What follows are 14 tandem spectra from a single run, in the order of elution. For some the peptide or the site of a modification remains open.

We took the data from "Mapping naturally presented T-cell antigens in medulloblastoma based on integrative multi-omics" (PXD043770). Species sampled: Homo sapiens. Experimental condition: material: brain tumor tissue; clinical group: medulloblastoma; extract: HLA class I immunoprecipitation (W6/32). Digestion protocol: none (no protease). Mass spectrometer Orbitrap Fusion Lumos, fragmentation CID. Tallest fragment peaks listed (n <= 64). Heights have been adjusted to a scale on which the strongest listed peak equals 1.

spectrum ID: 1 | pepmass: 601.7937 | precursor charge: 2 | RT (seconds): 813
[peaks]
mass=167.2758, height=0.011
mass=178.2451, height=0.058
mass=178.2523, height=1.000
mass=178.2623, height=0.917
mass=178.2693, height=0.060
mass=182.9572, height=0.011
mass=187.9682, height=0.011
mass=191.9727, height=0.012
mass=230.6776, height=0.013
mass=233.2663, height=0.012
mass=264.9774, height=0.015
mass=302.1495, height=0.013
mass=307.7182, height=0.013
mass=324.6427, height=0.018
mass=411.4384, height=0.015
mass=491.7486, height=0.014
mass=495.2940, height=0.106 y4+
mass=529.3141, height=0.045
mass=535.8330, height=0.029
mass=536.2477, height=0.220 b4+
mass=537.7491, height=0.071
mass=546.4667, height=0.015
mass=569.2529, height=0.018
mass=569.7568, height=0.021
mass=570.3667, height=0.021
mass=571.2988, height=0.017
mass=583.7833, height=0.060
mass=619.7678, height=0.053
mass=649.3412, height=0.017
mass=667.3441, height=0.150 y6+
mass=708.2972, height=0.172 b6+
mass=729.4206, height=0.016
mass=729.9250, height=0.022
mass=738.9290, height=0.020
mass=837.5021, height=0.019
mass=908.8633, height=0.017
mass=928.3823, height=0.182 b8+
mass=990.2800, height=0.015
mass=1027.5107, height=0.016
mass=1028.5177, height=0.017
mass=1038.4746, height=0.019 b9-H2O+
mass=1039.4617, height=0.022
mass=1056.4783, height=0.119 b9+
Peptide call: RTYDGDGYKK
Posterior probability: 90%
Runners-up: none close

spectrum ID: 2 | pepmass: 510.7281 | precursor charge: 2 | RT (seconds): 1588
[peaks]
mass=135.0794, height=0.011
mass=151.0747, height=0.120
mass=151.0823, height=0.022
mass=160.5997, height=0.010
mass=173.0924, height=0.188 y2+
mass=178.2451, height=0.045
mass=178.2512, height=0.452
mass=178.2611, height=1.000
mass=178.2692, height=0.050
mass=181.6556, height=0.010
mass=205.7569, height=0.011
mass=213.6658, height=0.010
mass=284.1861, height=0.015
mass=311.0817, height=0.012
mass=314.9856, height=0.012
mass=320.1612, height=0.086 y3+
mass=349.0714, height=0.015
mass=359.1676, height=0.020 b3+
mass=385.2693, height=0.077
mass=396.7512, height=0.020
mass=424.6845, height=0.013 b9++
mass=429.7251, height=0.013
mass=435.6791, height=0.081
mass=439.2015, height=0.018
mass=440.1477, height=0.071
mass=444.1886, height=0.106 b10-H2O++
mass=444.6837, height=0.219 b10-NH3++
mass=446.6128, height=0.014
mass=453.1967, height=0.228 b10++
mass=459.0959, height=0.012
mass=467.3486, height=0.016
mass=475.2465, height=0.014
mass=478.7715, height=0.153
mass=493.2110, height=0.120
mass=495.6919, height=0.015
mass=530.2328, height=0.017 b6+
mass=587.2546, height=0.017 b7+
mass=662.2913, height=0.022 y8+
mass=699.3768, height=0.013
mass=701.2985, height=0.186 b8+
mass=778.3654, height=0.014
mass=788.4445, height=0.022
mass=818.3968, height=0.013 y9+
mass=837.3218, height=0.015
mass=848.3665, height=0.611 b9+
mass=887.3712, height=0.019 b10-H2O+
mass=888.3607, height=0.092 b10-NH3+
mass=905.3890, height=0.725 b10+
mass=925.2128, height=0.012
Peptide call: DSRGGGGNFGP
Posterior probability: 99%
Runners-up: none close

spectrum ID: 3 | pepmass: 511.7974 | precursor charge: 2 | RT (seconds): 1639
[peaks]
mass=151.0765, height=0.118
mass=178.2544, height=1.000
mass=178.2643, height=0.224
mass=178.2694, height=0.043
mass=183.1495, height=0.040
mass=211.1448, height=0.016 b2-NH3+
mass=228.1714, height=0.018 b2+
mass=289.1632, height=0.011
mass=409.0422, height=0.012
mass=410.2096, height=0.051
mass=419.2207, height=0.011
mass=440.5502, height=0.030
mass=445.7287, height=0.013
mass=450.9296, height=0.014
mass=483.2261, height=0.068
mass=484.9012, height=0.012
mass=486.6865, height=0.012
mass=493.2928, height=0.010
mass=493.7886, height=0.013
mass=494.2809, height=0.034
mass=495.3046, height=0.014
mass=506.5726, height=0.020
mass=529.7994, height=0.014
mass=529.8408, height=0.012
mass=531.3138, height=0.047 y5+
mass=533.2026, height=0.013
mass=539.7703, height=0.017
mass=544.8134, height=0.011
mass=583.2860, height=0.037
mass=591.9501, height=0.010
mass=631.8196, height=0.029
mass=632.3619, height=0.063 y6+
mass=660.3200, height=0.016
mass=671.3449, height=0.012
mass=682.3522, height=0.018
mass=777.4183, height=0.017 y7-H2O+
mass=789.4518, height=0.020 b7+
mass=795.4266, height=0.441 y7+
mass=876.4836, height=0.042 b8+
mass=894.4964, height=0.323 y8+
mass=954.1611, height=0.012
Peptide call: KVYTPSISK
Posterior probability: 99%
Runners-up: none close

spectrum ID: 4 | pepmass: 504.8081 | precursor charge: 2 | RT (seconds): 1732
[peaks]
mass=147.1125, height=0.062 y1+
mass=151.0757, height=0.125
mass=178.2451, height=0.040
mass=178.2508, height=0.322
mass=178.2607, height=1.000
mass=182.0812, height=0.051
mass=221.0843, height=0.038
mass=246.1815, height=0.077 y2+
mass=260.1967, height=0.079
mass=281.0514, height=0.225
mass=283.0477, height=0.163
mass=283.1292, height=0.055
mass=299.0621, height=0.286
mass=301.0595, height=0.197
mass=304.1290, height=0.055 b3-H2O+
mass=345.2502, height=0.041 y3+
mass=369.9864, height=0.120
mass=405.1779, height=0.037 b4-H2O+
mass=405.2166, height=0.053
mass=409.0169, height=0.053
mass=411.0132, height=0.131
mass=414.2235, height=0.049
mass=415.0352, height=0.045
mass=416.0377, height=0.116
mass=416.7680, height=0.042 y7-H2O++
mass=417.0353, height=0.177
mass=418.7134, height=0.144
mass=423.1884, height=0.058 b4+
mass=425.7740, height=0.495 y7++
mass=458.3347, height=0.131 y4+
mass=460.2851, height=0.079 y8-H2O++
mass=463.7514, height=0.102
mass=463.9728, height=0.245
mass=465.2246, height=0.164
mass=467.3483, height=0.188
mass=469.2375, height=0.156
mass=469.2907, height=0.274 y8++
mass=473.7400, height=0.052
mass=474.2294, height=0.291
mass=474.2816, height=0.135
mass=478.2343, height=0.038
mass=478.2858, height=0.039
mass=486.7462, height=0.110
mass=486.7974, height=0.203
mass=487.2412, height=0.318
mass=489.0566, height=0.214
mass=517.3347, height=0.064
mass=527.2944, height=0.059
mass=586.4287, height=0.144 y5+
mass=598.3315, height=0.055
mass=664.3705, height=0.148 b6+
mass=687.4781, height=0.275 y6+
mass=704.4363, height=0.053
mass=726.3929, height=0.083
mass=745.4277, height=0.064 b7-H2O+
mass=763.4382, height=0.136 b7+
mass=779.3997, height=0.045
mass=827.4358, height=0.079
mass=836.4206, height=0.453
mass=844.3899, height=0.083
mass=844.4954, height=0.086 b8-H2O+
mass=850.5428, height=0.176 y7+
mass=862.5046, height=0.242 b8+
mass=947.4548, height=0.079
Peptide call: ASYTKIVVK
Posterior probability: 99%
Runners-up: none close

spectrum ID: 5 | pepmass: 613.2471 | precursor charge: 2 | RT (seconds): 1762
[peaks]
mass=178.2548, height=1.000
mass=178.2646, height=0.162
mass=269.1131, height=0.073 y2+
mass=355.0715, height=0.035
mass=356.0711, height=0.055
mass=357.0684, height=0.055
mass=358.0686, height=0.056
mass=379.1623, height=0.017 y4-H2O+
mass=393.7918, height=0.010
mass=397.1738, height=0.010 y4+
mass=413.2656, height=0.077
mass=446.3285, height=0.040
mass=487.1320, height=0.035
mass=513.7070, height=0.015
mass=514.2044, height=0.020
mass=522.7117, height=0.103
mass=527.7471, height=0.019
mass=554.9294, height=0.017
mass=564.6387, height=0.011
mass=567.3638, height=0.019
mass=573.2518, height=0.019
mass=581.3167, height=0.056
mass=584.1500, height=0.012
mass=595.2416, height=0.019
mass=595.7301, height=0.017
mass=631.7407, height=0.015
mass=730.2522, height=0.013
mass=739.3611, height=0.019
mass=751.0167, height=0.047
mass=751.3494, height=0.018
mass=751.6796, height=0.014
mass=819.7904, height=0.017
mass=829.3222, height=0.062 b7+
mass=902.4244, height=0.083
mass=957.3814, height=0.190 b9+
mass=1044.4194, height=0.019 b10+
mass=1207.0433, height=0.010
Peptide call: TMYGQM[+15.9949]TAGSY
Posterior probability: 55%
Runners-up: TM[+15.9949]YGQMTAGSY (35%)
The site of the modification is ambiguous.

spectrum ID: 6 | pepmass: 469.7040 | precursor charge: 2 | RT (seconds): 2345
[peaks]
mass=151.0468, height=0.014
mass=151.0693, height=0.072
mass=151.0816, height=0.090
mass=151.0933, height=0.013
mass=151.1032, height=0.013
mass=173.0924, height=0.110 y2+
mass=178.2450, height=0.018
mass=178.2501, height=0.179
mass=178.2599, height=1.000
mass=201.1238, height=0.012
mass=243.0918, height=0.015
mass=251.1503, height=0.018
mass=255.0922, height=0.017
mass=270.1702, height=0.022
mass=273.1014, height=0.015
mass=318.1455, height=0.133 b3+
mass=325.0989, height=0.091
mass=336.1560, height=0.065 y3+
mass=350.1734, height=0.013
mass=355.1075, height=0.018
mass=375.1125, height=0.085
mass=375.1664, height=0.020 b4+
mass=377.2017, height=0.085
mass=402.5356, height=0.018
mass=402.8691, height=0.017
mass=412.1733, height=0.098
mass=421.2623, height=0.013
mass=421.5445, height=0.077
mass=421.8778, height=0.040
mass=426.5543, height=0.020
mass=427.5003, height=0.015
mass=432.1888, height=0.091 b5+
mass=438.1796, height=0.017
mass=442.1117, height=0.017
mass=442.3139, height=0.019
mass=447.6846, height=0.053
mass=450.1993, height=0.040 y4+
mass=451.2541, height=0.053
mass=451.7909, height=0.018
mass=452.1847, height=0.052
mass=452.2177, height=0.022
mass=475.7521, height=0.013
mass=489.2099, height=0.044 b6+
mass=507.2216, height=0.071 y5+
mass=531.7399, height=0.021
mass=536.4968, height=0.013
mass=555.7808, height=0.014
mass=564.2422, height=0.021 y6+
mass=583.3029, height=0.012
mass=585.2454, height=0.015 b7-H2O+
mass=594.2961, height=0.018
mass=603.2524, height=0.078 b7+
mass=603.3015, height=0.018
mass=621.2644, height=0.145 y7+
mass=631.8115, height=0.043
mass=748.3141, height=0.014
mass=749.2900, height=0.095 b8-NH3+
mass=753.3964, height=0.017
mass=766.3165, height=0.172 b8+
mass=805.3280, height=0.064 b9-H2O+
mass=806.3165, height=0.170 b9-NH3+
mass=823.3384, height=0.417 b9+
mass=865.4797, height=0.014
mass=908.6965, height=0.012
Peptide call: GPYGGGNYGP
Posterior probability: 99%
Runners-up: none close

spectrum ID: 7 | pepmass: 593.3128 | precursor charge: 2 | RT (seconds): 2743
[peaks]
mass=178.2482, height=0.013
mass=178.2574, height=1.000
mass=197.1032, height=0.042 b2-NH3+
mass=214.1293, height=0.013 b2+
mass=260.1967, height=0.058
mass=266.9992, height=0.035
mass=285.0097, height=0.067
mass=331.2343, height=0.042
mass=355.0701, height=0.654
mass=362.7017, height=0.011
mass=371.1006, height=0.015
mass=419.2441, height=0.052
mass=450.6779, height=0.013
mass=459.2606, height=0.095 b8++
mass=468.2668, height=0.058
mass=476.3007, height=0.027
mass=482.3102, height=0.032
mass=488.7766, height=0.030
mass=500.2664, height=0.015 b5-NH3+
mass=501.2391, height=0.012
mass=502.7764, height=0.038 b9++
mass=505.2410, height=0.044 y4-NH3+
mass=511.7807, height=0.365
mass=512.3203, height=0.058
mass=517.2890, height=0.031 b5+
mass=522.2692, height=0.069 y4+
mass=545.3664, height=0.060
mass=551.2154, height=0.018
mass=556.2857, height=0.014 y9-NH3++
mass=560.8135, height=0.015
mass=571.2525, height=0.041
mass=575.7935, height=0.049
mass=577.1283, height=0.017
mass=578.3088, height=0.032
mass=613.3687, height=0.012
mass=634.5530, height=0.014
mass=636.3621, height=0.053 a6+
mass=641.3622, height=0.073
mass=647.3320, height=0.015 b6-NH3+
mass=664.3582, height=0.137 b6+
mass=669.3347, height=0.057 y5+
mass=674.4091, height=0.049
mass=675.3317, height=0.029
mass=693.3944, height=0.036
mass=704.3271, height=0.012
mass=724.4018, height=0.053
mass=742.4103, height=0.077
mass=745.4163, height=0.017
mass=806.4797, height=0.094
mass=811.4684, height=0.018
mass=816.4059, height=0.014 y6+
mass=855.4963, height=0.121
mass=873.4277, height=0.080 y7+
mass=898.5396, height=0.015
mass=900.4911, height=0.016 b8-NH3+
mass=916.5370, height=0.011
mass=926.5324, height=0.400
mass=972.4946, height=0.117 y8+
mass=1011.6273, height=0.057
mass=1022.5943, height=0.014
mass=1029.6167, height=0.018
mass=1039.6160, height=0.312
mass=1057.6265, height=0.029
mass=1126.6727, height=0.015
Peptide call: GRVGFFPRSY
Posterior probability: 99%
Runners-up: none close
Looks chimeric with: RIIEETLALK (2+, m/z 593.36): y2+ 260.1967, y3+ 331.2343, b4+ 512.3203, y5+ 545.3664, b5+ 641.3622, y6+ 674.4091, b6+ 742.4103, b7+ 855.4963, y8+ 916.5370, b8+ 926.5324, y9+ 1029.6167, b9+ 1039.6160

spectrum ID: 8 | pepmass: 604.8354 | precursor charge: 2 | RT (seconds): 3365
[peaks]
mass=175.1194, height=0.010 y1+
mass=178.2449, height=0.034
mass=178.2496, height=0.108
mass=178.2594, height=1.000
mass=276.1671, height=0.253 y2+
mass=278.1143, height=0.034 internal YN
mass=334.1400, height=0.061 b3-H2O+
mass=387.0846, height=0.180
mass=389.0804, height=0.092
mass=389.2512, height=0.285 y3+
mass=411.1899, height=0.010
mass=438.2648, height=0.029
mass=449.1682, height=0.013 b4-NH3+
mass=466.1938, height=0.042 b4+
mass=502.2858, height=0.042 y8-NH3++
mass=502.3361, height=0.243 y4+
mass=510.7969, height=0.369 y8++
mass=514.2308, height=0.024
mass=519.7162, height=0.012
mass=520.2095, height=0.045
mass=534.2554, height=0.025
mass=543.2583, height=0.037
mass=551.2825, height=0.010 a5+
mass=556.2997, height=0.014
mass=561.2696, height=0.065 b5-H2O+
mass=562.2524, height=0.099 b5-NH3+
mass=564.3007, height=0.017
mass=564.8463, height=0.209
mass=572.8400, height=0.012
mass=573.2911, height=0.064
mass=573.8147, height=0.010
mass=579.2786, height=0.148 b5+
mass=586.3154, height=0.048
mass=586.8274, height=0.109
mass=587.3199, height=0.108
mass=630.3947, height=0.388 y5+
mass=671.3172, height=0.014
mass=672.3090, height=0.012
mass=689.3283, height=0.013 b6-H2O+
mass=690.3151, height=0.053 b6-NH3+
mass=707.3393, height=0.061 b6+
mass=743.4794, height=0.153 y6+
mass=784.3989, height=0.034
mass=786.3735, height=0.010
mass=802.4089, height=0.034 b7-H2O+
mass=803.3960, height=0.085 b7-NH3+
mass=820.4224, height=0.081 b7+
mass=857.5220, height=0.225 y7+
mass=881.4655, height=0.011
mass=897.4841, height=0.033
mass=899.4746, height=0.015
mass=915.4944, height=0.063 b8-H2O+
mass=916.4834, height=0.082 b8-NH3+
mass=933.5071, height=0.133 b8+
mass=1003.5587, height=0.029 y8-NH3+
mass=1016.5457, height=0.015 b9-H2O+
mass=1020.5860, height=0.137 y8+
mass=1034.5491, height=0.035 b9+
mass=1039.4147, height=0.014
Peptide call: STYNLQILTR
Posterior probability: 99%
Runners-up: none close

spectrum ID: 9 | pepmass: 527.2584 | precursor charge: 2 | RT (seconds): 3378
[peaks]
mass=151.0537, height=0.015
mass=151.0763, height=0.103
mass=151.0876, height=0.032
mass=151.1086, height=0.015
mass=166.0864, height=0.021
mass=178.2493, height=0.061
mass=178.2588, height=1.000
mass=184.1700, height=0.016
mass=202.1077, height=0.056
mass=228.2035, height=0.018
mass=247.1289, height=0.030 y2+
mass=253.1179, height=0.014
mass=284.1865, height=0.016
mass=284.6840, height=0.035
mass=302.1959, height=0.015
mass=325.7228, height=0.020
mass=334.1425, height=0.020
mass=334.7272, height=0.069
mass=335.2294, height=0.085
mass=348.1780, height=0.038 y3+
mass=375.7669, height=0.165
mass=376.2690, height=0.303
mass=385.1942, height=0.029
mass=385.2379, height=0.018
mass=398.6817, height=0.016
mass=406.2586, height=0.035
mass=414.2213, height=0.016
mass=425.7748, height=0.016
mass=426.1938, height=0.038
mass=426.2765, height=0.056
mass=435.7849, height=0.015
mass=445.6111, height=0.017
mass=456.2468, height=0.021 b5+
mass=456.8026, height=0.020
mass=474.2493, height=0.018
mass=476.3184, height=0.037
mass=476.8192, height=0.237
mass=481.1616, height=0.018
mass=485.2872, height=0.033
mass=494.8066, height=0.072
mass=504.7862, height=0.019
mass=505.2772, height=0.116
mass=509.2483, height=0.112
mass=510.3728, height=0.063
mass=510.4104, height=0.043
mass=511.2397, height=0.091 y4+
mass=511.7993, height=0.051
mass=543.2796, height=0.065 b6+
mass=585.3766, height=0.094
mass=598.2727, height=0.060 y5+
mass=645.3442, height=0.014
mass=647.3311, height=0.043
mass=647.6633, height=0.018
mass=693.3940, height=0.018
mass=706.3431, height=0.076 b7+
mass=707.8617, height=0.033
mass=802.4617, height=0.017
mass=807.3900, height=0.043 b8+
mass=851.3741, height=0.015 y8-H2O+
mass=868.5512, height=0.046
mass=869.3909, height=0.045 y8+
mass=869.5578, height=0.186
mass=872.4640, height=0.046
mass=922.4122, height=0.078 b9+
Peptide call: ALPSSSYTDL
Posterior probability: 90%
Runners-up: none close

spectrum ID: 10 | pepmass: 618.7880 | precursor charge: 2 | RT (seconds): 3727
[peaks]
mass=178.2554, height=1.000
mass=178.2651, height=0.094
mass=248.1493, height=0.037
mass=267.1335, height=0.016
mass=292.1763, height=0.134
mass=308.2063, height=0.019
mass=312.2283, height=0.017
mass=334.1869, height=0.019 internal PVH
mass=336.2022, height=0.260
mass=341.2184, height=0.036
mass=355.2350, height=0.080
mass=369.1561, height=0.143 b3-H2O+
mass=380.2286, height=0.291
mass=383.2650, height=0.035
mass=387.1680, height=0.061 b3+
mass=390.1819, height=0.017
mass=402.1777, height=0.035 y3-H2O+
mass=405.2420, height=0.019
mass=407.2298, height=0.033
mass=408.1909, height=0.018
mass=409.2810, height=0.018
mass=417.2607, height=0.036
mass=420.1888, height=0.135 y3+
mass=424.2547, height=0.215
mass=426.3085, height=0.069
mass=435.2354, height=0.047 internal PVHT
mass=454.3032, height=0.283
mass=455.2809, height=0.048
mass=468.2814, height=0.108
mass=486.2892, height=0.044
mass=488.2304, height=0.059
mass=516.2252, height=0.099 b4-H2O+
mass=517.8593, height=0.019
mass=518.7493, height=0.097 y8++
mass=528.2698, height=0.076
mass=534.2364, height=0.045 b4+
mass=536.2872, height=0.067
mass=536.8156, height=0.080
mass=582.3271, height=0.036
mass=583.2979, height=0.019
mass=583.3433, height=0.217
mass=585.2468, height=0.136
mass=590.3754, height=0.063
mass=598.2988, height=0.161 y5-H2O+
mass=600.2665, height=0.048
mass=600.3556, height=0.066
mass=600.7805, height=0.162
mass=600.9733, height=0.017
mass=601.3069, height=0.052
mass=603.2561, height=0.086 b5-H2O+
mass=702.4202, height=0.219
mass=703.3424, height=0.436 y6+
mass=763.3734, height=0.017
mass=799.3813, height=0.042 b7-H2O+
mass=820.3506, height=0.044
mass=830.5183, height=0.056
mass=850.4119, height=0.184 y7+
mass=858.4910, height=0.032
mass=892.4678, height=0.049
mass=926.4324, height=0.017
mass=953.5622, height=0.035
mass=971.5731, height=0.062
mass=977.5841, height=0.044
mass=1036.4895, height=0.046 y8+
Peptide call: EAWFSPVHTY
Posterior probability: 90%
Runners-up: none close
Looks chimeric with: YPFKPPKITF (2+, m/z 619.35): y2+ 267.1335, b3+ 408.1909, b4+ 536.2872, y6+ 702.4202, y7+ 830.5183, b7+ 858.4910, b8+ 971.5731, y8+ 977.5841

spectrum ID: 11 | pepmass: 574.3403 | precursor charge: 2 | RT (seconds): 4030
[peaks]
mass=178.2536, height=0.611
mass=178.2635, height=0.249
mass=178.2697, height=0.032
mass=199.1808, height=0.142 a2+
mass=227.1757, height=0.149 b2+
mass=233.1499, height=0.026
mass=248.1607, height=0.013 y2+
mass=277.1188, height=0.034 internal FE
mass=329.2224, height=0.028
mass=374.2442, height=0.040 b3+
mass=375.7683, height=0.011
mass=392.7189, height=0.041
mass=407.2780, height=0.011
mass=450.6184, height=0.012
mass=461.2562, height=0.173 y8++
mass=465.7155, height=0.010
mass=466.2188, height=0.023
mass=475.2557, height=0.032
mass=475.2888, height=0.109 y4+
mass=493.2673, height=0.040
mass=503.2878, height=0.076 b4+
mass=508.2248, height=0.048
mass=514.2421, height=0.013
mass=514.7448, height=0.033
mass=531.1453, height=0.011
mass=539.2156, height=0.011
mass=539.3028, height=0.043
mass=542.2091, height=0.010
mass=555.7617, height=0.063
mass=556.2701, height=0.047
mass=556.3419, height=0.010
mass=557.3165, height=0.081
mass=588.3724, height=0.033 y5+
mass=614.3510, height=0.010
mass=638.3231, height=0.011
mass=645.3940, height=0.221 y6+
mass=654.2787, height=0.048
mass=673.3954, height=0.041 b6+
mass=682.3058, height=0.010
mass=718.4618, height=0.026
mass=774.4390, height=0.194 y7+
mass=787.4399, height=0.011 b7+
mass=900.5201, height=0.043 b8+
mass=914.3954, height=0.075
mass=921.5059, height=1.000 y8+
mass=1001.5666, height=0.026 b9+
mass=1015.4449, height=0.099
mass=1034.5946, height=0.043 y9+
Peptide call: ILFEGLNITK
Posterior probability: 99%
Runners-up: none close

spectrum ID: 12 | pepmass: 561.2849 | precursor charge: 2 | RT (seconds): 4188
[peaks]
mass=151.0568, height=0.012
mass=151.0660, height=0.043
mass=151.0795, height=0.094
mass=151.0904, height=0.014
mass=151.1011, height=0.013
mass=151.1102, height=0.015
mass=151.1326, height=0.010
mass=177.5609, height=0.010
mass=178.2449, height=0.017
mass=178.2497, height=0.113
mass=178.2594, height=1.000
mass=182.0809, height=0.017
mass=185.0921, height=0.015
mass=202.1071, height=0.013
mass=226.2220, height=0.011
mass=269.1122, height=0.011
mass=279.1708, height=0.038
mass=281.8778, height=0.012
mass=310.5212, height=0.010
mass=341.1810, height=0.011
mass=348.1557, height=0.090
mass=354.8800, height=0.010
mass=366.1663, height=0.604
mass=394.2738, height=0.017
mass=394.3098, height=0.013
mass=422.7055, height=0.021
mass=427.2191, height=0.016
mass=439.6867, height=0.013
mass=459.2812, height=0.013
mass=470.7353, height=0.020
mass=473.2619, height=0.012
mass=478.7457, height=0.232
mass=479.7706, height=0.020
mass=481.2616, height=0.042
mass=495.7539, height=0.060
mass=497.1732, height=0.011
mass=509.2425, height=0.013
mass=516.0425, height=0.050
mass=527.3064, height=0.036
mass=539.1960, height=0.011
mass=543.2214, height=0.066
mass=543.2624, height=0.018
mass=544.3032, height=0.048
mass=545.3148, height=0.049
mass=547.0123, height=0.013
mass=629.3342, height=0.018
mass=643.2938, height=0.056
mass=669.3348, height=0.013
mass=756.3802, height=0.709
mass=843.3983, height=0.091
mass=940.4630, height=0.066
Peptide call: no confident match

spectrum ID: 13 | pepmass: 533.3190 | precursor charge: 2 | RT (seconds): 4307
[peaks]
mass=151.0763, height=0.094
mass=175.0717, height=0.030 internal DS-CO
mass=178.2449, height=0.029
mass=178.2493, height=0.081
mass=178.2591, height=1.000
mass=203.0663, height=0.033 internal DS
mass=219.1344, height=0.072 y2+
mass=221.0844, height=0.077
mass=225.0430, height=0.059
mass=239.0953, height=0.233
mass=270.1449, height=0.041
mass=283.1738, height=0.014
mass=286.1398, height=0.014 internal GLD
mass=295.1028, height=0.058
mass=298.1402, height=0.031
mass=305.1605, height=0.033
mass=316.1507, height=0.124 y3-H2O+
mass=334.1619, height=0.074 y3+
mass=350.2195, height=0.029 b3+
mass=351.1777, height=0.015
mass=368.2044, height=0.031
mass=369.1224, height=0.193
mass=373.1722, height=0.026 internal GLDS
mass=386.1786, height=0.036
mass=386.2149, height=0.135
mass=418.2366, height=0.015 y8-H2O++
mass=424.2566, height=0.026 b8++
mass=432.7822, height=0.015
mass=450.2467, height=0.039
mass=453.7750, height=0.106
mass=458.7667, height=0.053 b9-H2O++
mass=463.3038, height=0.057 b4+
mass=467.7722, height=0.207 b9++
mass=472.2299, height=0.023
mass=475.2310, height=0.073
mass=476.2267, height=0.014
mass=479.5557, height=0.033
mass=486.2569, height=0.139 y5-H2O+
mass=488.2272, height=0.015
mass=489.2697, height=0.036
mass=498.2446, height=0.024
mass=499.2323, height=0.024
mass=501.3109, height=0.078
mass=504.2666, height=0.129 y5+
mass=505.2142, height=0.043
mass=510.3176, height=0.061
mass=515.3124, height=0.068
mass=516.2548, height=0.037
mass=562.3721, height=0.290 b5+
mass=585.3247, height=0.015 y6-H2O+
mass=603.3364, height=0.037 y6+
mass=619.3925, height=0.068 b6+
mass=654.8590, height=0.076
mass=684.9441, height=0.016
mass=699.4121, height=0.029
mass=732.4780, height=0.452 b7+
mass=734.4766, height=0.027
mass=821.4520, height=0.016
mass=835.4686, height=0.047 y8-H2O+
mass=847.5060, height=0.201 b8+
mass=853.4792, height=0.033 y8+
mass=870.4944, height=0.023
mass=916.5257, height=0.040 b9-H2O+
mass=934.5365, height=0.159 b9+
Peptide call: VLHLVGLDSL
Posterior probability: 99%
Runners-up: none close

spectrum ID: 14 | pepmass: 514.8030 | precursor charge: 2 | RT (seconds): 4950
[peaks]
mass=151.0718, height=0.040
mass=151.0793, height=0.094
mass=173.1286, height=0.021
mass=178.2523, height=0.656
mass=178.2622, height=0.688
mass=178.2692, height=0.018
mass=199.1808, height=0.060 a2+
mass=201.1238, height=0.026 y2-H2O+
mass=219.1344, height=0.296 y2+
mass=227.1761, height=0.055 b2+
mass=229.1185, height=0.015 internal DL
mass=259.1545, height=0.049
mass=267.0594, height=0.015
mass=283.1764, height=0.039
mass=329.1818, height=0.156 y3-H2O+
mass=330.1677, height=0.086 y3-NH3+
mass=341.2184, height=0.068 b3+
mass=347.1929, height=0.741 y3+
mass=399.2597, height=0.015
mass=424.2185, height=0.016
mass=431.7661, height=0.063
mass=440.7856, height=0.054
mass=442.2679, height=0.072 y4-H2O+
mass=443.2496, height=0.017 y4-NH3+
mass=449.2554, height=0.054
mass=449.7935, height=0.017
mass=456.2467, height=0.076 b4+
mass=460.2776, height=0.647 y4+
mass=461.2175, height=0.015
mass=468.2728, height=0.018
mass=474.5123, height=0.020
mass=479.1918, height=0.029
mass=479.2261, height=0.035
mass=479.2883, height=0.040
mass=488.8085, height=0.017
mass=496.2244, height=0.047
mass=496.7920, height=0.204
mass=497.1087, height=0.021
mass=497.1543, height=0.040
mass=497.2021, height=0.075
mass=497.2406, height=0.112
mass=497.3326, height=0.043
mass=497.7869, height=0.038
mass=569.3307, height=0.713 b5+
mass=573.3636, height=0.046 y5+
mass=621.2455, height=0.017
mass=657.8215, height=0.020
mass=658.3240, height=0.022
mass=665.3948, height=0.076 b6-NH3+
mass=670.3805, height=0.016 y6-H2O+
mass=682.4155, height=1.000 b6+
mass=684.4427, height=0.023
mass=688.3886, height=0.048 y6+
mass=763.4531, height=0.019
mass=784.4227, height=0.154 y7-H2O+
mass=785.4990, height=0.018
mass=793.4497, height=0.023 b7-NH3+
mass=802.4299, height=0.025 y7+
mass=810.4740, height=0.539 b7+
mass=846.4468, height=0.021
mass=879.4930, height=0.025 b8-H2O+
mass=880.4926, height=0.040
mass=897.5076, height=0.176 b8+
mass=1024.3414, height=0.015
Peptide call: IINDLLQSL
Posterior probability: 99%
Runners-up: none close